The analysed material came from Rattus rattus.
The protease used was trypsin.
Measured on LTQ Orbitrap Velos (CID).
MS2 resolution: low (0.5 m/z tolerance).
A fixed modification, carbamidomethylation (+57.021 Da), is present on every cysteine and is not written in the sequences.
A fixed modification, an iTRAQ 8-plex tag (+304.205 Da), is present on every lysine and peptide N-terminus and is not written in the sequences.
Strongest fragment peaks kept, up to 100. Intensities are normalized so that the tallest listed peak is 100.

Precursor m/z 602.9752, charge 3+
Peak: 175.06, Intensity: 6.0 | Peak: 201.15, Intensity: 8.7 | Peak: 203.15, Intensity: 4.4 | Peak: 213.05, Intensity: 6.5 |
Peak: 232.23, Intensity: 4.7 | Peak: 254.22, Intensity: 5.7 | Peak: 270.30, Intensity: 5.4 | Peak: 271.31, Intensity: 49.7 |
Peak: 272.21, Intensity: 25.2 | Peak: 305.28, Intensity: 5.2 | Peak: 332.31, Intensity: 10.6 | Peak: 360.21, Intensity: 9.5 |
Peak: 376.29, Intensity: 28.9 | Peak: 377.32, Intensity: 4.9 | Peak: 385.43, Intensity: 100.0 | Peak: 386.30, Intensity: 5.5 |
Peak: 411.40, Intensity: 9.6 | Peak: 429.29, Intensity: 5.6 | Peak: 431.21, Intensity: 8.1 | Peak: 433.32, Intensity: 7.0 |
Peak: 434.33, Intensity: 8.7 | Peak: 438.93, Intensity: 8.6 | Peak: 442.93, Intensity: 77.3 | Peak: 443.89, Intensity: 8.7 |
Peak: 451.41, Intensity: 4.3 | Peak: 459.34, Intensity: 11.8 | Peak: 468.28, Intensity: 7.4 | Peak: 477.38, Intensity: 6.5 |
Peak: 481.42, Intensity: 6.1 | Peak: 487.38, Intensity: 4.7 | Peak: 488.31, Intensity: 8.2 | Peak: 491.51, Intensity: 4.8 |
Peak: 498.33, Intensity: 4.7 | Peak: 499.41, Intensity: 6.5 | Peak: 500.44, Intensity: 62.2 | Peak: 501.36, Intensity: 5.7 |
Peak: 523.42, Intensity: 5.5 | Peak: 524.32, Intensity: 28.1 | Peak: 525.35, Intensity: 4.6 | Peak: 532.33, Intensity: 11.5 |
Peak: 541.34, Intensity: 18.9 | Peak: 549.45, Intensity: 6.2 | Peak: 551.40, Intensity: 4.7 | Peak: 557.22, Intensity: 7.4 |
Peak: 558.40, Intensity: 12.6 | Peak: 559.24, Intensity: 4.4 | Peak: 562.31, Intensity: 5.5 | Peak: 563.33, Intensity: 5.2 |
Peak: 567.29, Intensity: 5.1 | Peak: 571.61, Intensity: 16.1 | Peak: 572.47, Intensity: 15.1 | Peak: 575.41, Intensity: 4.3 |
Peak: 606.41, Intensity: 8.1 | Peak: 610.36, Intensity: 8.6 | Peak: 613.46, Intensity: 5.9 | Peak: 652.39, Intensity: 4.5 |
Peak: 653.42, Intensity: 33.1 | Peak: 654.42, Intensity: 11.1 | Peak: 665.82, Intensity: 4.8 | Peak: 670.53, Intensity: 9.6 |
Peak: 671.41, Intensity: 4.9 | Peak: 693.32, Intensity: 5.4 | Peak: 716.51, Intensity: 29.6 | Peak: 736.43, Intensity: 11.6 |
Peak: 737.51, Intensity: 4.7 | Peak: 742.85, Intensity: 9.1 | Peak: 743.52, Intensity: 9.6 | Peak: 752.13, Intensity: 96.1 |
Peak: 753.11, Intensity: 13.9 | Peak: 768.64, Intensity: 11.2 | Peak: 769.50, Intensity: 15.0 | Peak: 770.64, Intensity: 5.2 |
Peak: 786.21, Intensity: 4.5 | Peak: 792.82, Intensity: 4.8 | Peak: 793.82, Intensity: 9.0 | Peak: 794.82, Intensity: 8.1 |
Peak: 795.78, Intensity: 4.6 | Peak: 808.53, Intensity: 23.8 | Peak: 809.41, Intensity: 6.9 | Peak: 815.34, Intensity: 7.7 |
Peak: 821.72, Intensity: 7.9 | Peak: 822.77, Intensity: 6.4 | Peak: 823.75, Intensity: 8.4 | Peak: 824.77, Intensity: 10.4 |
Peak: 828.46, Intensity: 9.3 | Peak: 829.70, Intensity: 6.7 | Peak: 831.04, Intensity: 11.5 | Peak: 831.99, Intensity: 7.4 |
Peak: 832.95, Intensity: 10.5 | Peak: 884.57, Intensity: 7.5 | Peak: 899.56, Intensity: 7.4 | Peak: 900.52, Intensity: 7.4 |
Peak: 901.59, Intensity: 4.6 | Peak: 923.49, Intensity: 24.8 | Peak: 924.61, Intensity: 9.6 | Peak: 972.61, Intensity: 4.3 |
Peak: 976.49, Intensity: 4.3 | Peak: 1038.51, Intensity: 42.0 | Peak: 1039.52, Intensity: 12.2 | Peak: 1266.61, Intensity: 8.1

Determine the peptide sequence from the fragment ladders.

Given a precursor m/z of 602.9752 and a charge of 3+, the neutral mass equals 1805.904 Da.

We read the y series from the C-terminus, starting from water plus a proton (19.018):
y1 175.06: +156.04 = R
y2 272.21: +97.15 = P
y4 541.34: +269.13 = perhaps L/I + R (order unknown)
y5 670.53: +129.19 = E
y6 769.50: +98.97 = V
y7 884.57: +115.07 = D
Delta (MH+ - last y): 922.34 = perhaps K(+304.21) + W, after taking off the terminal +304.21 (order unknown)

b series | from N-terminus | start H+ (1.007):
b1 376.29: +375.28 = A with the terminal +304.21
b2 477.38: +101.09 = T
b3 606.41: +129.03 = E
b4 693.32: +86.91 = S
b6 923.49: +230.17 = perhaps D + D, or E + T, or M + V (order unknown)
b7 1038.51: +115.02 = D
b9 1266.61: +228.10 = perhaps D + L/I, or E + V, or M + P, or N + N (order unknown)

Putting the steps together: ATES<230.17>DVE<269.13>PR. This is not a full sequence.

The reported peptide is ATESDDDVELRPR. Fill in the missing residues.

230.17 = DD (calculated 230.054)
269.13 = LR (calculated 269.185)
Its calculated mass is 1805.906 Da, and the precursor gives 1805.904.

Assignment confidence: 99%
Identified fragments:
* 175.06 = y1
* 254.22 = y2-H2O
* 271.31 = y4 2+
* 272.21 = y2
* 376.29 = b1
* 377.32 = b1 iso1
* 385.43 = y6 2+
* 442.93 = y7 2+
* 459.34 = b2-H2O
* 477.38 = b2
* 500.44 = y8 2+
* 523.42 = y4-H2O
* 524.32 = y4-NH3
* 525.35 = y4-NH3 iso1
* 541.34 = y4
* 606.41 = b3
* 652.39 = y5-H2O
* 653.42 = y5-NH3
* 654.42 = y5-NH3 iso1
* 665.82 = y11 2+
* 670.53 = y5
* 671.41 = y5 iso1
* 693.32 = b4
* 716.51 = y12 2+
* 768.64 = b11 2+
* 769.50 = y6
* 770.64 = y6 iso1
* 884.57 = y7
* 923.49 = b6
* 924.61 = b6 iso1
* 1038.51 = b7
* 1039.52 = b7 iso1
* 1266.61 = b9